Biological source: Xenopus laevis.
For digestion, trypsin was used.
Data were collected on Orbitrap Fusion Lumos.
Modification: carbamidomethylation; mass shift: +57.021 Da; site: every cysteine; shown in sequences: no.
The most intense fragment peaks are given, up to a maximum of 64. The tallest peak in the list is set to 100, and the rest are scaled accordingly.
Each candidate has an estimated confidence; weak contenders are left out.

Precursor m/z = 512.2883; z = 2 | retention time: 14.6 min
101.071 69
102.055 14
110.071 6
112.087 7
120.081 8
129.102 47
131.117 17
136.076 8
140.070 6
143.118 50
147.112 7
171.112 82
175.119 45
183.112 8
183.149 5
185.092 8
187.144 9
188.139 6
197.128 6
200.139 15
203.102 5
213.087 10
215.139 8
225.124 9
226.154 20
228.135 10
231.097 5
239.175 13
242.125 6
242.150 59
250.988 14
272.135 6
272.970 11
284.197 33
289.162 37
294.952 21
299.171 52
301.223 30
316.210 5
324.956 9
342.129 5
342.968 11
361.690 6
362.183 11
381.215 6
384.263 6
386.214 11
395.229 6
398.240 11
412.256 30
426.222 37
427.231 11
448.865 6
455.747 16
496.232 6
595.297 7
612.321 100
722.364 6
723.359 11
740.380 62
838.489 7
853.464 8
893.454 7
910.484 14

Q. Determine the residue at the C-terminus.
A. Residue: arginine (R).

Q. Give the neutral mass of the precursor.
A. The expression (m/z − 1.00728) × 2 evaluates to 1022.562 Da.

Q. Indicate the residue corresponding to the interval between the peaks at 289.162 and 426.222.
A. Taking the difference yields 137.060, in agreement with histidine (H), residue mass 137.059.

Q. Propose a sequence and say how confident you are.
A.
* LGLQVSHNR - 99%

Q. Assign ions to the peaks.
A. 101.071 is imm. Q | 110.071 is imm. H | 112.087 is imm. R-NH3 | 143.118 is a2 | 171.112 is b2 | 175.119 is y1 | 200.139 is internal QV-CO | 228.135 is internal QV | 242.150 is internal LQ | 272.135 is y2-NH3 | 284.197 is b3 | 289.162 is y2 | 299.171 is internal GLQ | 361.690 is y6-H2O²⁺ | 362.183 is y6-NH3²⁺ | 384.263 is a4 | 395.229 is b4-NH3 | 398.240 is internal GLQV | 412.256 is b4 | 426.222 is y3 | 427.231 is y7²⁺ | 455.747 is y8²⁺ | 496.232 is y4-NH3 | 595.297 is y5-NH3 | 612.321 is y5 | 722.364 is y6-H2O | 723.359 is y6-NH3 | 740.380 is y6 | 853.464 is y7 | 893.454 is y8-NH3 | 910.484 is y8